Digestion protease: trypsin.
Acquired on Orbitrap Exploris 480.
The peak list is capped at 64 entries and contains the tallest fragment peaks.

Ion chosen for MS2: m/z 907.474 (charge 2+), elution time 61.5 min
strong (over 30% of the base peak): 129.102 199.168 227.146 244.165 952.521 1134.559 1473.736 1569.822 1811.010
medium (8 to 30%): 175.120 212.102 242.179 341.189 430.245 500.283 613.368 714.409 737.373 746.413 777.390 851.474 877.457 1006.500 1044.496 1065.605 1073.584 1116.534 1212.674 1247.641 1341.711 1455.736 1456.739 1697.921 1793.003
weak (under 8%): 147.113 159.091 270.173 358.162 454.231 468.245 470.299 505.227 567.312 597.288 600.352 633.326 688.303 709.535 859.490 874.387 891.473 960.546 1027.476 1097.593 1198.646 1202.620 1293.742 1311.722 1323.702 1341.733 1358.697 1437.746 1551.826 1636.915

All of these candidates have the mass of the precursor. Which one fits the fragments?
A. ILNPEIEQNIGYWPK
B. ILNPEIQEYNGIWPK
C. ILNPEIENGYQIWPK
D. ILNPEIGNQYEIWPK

B - ILNPEIQEYNGIWPK.

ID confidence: firm, 99%
Labelled peaks: 129.102 = y1-H2O, 1473.736 = y12, 1134.559 = y9, 244.165 = y2, 1247.641 = y10, 737.373 = y12++, 430.245 = y3, 1006.500 = y8, 877.457 = y7, 1455.736 = y12-H2O, 600.352 = y5, 468.245 = int(PEIQ), 597.288 = int(PEIQE), 147.113 = y1, 159.091 = imm(W), 454.231 = int(LNPE), 567.312 = b5